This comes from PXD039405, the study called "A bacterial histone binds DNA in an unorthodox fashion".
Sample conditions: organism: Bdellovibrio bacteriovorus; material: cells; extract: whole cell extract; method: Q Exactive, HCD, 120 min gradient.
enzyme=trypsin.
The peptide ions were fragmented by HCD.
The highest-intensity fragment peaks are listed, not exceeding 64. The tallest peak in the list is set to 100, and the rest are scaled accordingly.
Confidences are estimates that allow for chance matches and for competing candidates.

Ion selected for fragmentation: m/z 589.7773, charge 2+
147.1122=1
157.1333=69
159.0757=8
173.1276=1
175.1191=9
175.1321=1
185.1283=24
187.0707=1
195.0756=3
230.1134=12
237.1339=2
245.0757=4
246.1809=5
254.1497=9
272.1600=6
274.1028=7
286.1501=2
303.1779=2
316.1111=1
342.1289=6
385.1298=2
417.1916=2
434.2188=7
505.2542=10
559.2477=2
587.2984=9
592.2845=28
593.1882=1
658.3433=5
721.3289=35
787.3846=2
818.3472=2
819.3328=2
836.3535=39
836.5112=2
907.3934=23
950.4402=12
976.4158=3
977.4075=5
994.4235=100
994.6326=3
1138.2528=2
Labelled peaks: {"y9": 994.4235, "a2": 157.1333, "y7": 836.3535, "y6": 721.3289, "y5": 592.2845, "b2": 185.1283, "y8": 907.3934, "y4": 505.2542, "b3-H2O": 254.1497, "y1": 175.1191, "int(SA)": 159.0757, "int(SAD)": 274.1028, "y3": 434.2188, "b3": 272.1600, "int(DE)": 245.0757, "y9-H2O": 976.4158, "y2": 303.1779, "y2-NH3": 286.1501, "y7-H2O": 818.3472, "y7-NH3": 819.3328, "y3-NH3": 417.1916, "int(ADE)": 316.1111, "int(AD)": 187.0707}
Putative peptide: AISADESAMQR (prob. 99%)
PTMs: none
Theoretical neutral mass: 1177.5397 Da
Matched intensity: 84%
Stretches of unproven order: A1-I2